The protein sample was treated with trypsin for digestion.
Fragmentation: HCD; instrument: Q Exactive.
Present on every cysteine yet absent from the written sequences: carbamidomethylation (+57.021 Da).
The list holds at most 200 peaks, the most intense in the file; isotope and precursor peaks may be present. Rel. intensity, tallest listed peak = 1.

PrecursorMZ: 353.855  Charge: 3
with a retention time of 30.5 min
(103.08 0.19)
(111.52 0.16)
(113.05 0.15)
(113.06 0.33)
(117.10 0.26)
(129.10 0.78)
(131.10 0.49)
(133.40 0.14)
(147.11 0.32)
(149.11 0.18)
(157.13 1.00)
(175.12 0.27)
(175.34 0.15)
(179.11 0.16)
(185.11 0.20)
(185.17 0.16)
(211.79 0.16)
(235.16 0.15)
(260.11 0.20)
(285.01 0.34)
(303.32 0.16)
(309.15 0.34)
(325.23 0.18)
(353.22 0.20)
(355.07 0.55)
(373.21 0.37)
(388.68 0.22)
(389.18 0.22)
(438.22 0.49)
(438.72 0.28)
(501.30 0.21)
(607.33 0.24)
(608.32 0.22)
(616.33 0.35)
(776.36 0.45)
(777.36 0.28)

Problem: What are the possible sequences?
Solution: AIVCDKPEK
P(correct): 99%

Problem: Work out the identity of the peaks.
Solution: 147.11 is y(1); 373.21 is y(3); 501.30 is y(4); 616.33 is y(5); 776.36 is y(6); 388.68 is y(6)^2; 438.22 is y(7)^2; 129.10 is y(1)-18; 157.13 is a(2); 389.18 is y(6)^2 iso1; 438.72 is y(7)^2 iso1; 777.36 is y(6) iso1

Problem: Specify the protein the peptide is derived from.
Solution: RuBisCO large subunit-binding protein subunit alpha, chloroplastic (LOC112277020, A0A2K1IGG6), residues 585 to 593.

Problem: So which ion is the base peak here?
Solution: For m/z 157.13, the assignment is a(2): the first 2 residues (AI), charge 1+, minus CO.

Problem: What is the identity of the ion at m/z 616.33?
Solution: The signal at m/z 616.33 corresponds to y(5), namely the last 5 residues (DKPEK), charge 1+.